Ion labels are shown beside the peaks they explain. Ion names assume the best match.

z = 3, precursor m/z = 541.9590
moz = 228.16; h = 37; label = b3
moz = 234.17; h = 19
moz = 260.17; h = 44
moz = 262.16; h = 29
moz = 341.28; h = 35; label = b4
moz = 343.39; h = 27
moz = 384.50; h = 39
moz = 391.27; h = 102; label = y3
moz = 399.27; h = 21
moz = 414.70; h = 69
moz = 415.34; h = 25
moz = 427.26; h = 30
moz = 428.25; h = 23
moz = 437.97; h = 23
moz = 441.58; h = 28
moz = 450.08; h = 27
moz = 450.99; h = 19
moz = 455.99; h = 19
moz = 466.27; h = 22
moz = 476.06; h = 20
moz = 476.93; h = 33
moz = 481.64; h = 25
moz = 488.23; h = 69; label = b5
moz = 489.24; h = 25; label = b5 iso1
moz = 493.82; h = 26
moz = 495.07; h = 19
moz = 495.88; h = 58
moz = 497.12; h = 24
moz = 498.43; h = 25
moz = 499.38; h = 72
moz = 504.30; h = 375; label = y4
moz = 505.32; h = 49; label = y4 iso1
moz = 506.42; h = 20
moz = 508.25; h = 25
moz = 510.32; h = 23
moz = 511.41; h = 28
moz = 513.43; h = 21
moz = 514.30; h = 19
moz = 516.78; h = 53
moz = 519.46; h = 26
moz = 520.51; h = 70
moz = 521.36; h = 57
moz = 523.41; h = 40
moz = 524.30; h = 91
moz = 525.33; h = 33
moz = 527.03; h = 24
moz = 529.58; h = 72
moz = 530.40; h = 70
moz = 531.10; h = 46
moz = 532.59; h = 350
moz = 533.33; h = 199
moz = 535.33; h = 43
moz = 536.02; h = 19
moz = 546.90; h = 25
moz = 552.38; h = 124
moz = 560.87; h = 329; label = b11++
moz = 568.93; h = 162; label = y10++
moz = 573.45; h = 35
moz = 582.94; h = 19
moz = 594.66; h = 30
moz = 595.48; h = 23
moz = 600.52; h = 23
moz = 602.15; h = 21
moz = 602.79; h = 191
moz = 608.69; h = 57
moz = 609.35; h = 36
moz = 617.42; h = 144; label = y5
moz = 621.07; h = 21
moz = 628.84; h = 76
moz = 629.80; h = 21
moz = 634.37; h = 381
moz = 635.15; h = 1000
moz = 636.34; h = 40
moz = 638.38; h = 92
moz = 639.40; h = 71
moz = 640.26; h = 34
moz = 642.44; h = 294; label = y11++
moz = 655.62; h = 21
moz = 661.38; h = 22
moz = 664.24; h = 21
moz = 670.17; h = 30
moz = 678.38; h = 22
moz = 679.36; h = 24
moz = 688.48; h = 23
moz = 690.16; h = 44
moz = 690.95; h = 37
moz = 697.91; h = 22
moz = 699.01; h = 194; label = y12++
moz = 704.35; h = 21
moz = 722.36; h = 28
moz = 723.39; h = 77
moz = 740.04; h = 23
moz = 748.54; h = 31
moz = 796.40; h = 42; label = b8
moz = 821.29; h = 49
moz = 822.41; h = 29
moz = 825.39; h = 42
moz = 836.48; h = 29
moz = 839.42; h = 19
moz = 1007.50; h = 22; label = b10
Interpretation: GAVLFGHNPNIISER
Reliability: secure, 99%
Molecular formula: C72H114N22O21
Calculated mass: 1622.8529 Da
Precursor mass error: +1.4 ppm
Backbone bonds with an ion: 7 of 14
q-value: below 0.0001
Precursor neutral mass: 1622.855 Da
Order taken from the database: G1-V3, G6-N8, P9-N10, S13-R15

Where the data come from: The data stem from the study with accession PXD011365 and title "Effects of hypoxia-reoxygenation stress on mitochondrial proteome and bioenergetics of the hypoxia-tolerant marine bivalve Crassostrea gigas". Organism: Magallana gigas. Recorded for this sample: material: gill mitochondria; extract: phosphoprotein-enriched mitochondrial proteins. Enzyme: trypsin. Low-resolution MS/MS; allow 0.5 m/z on fragment masses.